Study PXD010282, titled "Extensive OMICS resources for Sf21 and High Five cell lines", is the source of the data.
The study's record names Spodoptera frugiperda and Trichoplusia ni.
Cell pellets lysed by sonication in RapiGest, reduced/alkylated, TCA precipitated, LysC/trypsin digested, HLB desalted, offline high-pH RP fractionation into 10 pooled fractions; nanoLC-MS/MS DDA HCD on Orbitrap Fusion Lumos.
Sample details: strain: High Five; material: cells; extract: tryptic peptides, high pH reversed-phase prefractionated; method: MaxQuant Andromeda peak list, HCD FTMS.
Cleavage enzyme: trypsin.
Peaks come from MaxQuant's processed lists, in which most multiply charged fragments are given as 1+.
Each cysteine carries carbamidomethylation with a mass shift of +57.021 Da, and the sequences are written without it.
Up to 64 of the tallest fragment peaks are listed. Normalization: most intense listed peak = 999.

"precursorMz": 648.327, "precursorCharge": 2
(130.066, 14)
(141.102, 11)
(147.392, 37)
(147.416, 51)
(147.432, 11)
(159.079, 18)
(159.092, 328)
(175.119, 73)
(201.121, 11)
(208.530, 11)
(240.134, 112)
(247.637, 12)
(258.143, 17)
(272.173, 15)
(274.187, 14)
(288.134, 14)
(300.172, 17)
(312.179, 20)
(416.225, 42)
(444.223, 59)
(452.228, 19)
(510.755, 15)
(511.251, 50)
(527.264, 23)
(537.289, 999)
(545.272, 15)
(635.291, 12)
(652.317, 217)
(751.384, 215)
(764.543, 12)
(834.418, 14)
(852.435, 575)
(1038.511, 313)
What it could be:
1. GSLWTVDPQHR (confidence 99%)
Modifications: none
Calculated mass: 1294.6418 Da
Matched intensity: 93%
Bonds covered: 7 of 10
Stretches of unproven order: G1-L3, P8-Q9
Annotation: y(1) (175.119); y(2) (312.179); y(4) (537.289); y(5) (652.317); y(6) (751.384); y(7) (852.435); y(8) (1038.511); b(3) (258.143); b(4) (444.223); b(5) (545.272); y(5)-NH3 (635.291); y(7)-H2O (834.418); y(8)-H2O++ (510.755); y(8)-NH3++ (511.251); b(3)-H2O (240.134); b(5)-H2O (527.264); int SL (201.121); int LW-CO (272.173); int WT (288.134); int LW (300.172); immonium W (159.092)